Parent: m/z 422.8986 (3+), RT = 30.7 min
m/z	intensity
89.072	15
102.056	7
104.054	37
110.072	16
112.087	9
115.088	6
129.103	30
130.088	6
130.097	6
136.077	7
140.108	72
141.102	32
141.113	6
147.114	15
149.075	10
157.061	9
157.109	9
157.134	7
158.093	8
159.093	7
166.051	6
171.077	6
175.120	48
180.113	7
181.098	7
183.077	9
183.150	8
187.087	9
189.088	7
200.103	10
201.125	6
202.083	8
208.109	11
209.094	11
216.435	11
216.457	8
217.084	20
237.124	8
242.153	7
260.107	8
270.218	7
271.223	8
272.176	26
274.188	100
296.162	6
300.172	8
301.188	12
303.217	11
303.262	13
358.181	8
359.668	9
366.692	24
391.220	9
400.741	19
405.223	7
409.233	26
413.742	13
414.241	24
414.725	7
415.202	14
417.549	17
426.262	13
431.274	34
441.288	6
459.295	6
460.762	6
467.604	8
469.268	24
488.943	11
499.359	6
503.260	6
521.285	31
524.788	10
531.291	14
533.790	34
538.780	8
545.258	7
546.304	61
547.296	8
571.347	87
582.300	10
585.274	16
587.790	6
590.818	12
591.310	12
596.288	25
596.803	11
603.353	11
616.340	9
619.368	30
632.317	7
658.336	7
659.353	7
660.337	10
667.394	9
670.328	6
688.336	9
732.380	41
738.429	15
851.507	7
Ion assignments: 147.11 is y1, 459.30 is y3, 667.39 is y5, 738.43 is y6, 851.51 is y7, 426.26 is y7^2+, 200.10 is b2, 129.10 is y1-H2O, 130.09 is y1-NH3, 183.08 is b2-NH3, 582.30 is b6-H2O, 102.06 is Imm-E, 110.07 is Imm-H
First choice: AQSELAAHQK[Propionyl]K (confidence 40%)

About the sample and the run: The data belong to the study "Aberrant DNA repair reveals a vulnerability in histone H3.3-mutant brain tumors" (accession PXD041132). The sample was obtained from Homo sapiens. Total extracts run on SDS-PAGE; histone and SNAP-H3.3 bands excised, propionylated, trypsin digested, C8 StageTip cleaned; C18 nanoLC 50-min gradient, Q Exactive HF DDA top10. Sample conditions: strain: U2OS; material: cells (histone gel bands from total extract). Protease: trypsin. The fragmentation method was HCD, and the measurements were made on Q Exactive HF.